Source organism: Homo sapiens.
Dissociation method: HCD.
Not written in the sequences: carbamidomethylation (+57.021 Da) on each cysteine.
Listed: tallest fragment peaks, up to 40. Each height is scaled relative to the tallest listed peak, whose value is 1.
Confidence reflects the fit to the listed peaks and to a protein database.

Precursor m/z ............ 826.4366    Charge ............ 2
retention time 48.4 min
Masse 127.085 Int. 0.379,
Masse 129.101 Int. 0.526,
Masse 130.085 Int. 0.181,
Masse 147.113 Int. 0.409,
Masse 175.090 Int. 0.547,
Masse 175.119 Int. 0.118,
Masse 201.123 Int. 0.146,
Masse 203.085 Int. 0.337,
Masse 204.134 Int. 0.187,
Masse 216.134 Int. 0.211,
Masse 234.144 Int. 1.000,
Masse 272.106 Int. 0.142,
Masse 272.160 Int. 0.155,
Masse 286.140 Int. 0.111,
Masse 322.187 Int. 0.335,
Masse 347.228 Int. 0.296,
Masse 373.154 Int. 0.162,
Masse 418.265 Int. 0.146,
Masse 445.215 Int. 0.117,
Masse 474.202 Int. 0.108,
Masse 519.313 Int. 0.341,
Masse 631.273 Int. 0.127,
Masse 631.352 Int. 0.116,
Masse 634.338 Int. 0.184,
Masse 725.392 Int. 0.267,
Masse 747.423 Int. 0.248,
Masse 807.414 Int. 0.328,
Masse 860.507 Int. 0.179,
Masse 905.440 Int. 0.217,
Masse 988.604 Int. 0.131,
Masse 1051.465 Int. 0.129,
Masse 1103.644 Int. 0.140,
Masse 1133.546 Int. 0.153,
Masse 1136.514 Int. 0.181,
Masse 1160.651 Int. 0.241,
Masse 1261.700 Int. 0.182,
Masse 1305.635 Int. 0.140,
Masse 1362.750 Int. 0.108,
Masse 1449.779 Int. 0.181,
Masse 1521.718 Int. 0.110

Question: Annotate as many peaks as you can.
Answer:
* 147.113 = y1
* 234.144 = y2
* 347.228 = y3
* 418.265 = y4
* 519.313 = y5
* 634.338 = y6
* 747.423 = y7
* 860.507 = y8
* 988.604 = y9
* 1160.651 = y11
* 1261.700 = y12
* 631.352 = y12²⁺
* 1362.750 = y13
* 1449.779 = y14
* 725.392 = y14²⁺
* 203.085 = b2
* 905.440 = b9
* 1133.546 = b11
* 1305.635 = b13
* 129.101 = y1-H2O
* 130.085 = y1-NH3
* 216.134 = y2-H2O
* 272.106 = b3-H2O
* 373.154 = b4-H2O
* 474.202 = b5-H2O
* 175.090 = a2
* 201.123 = internal LS
* 272.160 = internal ALS

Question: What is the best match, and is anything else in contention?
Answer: AMSTTGDKILDTALSK [almost certain]

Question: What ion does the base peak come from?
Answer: m/z 234.144: y2, the last 2 residues (SK), charge 1+.

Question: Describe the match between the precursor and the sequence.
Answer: Calculated m/z 826.4322 implies an error of +5.3 ppm.

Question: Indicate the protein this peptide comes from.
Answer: Porphobilinogen deaminase (HMBS, P08397), residues 55 to 70.

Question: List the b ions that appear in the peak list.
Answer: b2, b9, b11 and b13.